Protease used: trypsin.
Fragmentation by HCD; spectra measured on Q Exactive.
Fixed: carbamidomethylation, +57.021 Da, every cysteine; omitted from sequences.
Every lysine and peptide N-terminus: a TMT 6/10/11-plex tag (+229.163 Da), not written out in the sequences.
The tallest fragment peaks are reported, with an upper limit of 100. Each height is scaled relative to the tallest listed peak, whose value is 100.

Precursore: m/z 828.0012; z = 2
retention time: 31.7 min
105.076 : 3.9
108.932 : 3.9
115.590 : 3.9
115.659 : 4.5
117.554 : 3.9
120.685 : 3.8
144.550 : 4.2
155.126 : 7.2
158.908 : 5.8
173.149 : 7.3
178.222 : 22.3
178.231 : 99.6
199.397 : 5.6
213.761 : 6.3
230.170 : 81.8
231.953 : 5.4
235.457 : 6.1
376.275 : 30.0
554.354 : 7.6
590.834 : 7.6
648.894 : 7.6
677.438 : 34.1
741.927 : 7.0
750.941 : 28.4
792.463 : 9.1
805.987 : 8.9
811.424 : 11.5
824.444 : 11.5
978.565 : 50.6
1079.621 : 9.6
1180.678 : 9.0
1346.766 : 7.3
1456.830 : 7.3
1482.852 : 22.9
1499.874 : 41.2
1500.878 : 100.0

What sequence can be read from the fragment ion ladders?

A neutral mass of 1653.988 Da follows from the precursor at m/z 828.0012 with charge 2+.

From a start of water plus a proton (19.018), the y ions read from the C-terminal end:
y1 376.275: +357.257 = K(+229.16)
y 677.438: +301.163 = residues left unassigned
y 792.463: +115.025 = D
End of the y ladder to MH+: 862.53 = residues left unassigned

We read the b series from the N-terminus, starting from a proton (1.007):
b 978.565: +977.558 = residues left unassigned
b 1079.621: +101.056 = T
b 1180.678: +101.057 = T
Subtract the last b ion from the whole peptide (MH+, less water): 456.31 = a gap that may be K(+229.16) + V (this step gives no order)

Given the precursor mass, the b ion at 1180.678 and the y ion at 376.275 break bonds that are 99.05 apart: V

From these steps alone: {862.53}DTTVK.

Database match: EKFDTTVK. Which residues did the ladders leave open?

862.53 = [TMT6plex]-EK[TMT6plex]F (calculated 862.532)
Total: 1653.991 Da calculated, 1653.988 Da from the precursor.

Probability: 99%
Ions assigned:
  230.17 cleaved tag
  376.28 y1
  590.83 b6++
  648.89 y7++
  677.44 y4
  792.46 y5
  978.57 b4
  1079.62 b5
  1180.68 b6